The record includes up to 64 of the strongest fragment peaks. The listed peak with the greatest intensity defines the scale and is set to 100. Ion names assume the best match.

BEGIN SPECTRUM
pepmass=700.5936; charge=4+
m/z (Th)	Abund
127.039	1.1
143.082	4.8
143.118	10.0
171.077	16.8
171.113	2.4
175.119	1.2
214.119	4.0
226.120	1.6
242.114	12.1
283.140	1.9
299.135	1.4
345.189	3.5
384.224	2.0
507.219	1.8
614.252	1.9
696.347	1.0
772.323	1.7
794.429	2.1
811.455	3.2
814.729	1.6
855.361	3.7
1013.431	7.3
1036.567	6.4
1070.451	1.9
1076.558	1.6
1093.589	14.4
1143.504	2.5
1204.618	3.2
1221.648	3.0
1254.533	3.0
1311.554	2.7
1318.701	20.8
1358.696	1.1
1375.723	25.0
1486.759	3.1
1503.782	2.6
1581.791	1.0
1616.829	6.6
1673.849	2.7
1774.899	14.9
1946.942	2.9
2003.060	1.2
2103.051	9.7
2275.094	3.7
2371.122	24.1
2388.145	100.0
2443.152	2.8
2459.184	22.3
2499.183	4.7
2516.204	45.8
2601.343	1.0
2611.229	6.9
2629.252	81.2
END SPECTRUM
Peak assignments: y1 +R at 175.12, y3 +P[+15.9949]G at 345.19, y8 at 811.46, y10 +PQ at 1036.57, y11 +G at 1093.59, y12 +Q at 1221.65, y13 +P at 1318.70, y14 +G at 1375.72, y15 +Q at 1503.78, y16 +P[+15.9949] at 1616.83, y17 +G at 1673.85, y18 +T at 1774.90, y20 +GD at 1946.94, y21 +R at 2103.05, y23 +GD at 2275.09, y24 +P[+15.9949] at 2388.15, y25 +A at 2459.18, y26 +G at 2516.20, y27 +P[+15.9949] at 2629.25, b2 +GL at 171.11, y8-NH3 at 794.43, y11-NH3 at 1076.56, y12-NH3 at 1204.62, y14-NH3 at 1358.70, y15-NH3 at 1486.76, y24-NH3 at 2371.12, y26-NH3 at 2499.18, y27-H2O at 2611.23, a2 at 143.12, int P[+15.9949]G-CO at 143.08, int P[+15.9949]G at 171.08, int P[+15.9949]Q-CO at 214.12, int PQ at 226.12, int P[+15.9949]Q at 242.11, int QGP at 283.14, int GP[+15.9949]Q at 299.14, int P[+15.9949]GDRGD at 614.25
Rank 1: GLP[+15.9949]GAP[+15.9949]GDRGDTGP[+15.9949]QGPQGPQGPVGRP[+15.9949]GR
Confidence in the match: 0.70
Alternative assignments: none close
Measured neutral mass: 2798.345 Da

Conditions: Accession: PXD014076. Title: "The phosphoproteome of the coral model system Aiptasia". In terms of species, the sample is from Exaiptasia diaphana. The sample: material: whole anemones; extract: TiO2 phosphopeptide enrichment after high pH fractionation. Protease used: trypsin. Charge deconvolution was applied to those fragments whose charge was readable.